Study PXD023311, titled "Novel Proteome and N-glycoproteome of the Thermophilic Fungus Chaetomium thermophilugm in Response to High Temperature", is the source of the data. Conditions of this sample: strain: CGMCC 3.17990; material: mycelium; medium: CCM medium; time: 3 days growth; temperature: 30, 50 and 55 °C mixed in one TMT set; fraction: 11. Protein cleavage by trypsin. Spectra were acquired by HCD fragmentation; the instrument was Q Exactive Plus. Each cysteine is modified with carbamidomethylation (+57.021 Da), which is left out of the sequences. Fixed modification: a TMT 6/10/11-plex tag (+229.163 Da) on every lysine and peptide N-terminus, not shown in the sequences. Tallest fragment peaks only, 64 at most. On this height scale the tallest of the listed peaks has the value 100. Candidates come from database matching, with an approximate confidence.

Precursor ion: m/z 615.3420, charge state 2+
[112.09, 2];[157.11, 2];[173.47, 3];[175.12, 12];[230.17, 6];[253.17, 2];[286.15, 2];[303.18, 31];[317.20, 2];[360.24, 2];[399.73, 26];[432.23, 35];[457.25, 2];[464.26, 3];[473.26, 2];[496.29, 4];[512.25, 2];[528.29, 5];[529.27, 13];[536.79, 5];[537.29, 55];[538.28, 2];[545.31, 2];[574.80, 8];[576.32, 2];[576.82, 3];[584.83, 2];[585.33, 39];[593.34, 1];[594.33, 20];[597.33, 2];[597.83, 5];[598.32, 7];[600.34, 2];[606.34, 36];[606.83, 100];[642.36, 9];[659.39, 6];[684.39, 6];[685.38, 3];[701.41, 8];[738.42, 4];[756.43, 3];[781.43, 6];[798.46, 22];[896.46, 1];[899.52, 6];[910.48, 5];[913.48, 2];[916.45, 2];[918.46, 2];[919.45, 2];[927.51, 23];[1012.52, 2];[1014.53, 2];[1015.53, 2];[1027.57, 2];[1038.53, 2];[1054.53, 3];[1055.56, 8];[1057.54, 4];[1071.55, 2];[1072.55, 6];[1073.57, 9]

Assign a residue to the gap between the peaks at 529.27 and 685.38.
Gap 156.11: arginine (R), residue mass 156.10.

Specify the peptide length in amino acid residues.
8 amino acid residues.

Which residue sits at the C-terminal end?
Arginine [R].

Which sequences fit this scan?
SDLRPEQR (very strong)

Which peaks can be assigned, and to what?
112.09 = imm(R-NH3), 157.11 = y1-H2O, 175.12 = y1, 230.17 = tag ion, 286.15 = y2-NH3, 303.18 = y2, 317.20 = b1, 399.73 = b5^2, 432.23 = b2, 457.25 = y7^2, 464.26 = b6^2, 496.29 = internal LRPE, 512.25 = y4-NH3, 528.29 = b7^2, 529.27 = y4, 545.31 = b3, 606.34 = p-H2O^2, 606.83 = p-NH3^2, 684.39 = b4-NH3, 685.38 = y5, 701.41 = b4, 781.43 = b5-NH3, 798.46 = b5, 896.46 = y7-NH3, 899.52 = a6, 910.48 = b6-NH3, 913.48 = y7, 927.51 = b6, 1027.57 = a7, 1038.53 = b7-NH3, 1055.56 = b7